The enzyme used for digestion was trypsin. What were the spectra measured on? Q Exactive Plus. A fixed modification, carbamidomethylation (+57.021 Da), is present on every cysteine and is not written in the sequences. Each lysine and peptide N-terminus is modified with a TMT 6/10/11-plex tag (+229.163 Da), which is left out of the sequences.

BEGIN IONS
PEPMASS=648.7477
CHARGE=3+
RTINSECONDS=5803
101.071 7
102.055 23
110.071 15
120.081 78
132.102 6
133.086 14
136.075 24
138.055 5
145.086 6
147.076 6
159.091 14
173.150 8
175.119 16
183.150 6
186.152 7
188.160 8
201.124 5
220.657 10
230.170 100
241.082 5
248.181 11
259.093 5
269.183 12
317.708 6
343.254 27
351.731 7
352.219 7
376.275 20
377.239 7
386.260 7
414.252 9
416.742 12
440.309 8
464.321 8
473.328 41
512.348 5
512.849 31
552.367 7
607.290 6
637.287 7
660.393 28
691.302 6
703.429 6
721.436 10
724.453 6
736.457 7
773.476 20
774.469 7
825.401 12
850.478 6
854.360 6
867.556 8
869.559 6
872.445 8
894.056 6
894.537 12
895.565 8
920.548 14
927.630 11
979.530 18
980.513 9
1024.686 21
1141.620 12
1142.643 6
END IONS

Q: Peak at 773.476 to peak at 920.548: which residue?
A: That is a gap of 147.072, so it matches phenylalanine (F) (residue mass 147.068).

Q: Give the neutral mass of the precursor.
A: Evaluating 3 × (m/z − 1.00728) gives 1943.221 Da.

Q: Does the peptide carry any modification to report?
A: No.

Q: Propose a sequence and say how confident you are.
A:
1. PSVFIFPPKPK - confident

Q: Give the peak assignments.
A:
120.081,imm(F)
230.170,intact tag
376.275,y1
386.260,a2
414.252,b2
464.321,y4++
473.328,y2
512.849,y5++
552.367,internal PPK
660.393,b4
736.457,b9++
773.476,b5
920.548,b6
927.630,y4
1024.686,y5

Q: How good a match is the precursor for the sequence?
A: Calculation gives m/z 648.7478, hence an error of -0.2 ppm.

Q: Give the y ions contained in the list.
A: y1, y2, y4 and y5.